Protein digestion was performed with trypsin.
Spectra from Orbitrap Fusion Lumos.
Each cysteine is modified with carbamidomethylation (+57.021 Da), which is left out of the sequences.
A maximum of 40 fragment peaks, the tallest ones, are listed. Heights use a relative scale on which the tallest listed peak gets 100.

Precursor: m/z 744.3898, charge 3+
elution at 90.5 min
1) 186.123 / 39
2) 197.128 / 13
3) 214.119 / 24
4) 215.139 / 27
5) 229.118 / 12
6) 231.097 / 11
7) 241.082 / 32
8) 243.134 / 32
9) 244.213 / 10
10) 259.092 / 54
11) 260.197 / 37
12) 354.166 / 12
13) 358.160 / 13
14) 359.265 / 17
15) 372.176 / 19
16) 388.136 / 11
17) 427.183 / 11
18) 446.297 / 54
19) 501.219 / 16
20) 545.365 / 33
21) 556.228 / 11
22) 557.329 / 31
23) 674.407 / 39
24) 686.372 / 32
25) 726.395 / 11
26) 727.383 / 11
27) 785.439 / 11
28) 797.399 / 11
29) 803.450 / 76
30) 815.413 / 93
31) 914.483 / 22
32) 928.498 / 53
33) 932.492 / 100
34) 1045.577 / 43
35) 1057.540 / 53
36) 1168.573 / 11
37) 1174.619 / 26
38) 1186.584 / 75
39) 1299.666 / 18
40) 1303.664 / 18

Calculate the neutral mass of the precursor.
From (m/z − 1.00728) × 3 we get 2230.148 Da.

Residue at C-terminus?
K, that is, lysine.

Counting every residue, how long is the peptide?
19 residues.

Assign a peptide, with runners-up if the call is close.
KTDLVEEIEELEEEVSVLK 99%

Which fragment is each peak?
215.139  y4-NH3++
229.118  DL internal
231.097  EE-CO internal
241.082  EE-H2O internal
243.134  EI internal
259.092  EE internal
260.197  y2
354.166  EEI-H2O internal
358.160  VEE internal
359.265  y3
372.176  EEI internal
388.136  EEE internal
446.297  y4
501.219  EEIE internal
545.365  y5
557.329  b5
674.407  y6
686.372  b6
785.439  y7-H2O
797.399  b7-H2O
803.450  y7
815.413  b7
914.483  y8-H2O
928.498  b8
932.492  y8
1045.577  y9
1057.540  b9
1168.573  b10-H2O
1174.619  y10
1186.584  b10
1299.666  b11
1303.664  y11

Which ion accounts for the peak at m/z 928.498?
That's b8 at m/z 928.498, in other words the first 8 residues (KTDLVEEI), charge 1+.

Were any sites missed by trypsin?
1, located after K1.

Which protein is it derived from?
Cortexillin, putative (EHI_104560, B1N341), residues 415 to 433; the same sequence is also encoded elsewhere (other genes: 1).

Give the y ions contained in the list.
y2, y3, y4, y5, y6, y7, y8, y9, y10 and y11.